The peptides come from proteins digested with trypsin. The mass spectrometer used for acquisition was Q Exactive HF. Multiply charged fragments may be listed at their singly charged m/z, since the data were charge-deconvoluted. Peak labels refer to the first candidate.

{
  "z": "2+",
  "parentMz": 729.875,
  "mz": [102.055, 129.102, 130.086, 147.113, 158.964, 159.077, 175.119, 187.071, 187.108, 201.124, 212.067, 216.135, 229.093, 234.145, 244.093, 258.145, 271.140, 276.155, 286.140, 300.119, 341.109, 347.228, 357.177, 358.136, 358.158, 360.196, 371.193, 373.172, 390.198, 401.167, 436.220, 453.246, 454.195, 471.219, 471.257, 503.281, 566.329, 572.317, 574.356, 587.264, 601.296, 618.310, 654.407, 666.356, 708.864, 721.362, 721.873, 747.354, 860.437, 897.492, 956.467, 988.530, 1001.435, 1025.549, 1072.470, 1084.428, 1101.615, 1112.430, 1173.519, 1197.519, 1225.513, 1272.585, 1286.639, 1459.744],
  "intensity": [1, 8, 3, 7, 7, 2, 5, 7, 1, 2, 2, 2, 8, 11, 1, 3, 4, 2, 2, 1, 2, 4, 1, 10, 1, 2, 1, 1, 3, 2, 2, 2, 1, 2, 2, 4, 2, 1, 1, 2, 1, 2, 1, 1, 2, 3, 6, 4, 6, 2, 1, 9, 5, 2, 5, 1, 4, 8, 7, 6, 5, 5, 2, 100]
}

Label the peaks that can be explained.
y1 (147.113), y2 (276.155), y3 (390.198), y4 (503.281), y5 (618.310), y6 (747.354), y7 (860.437), y8 (988.530), y9 (1101.615), b2 (229.093), b3 (358.136), b4 (471.219), b8 (956.467), y1-H2O (129.102), y1-NH3 (130.086), y2-H2O (258.145), y3-NH3 (373.172), b2-NH3 (212.067), b3-NH3 (341.109), b4-NH3 (454.195), precursor-NH3(2+) (721.362), int. NEI (357.177), int. IED (358.158), E immonium (102.055)

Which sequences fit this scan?
NNEIKIEDINEK
Reliability: near certain

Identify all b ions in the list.
b2, b3, b4 and b8.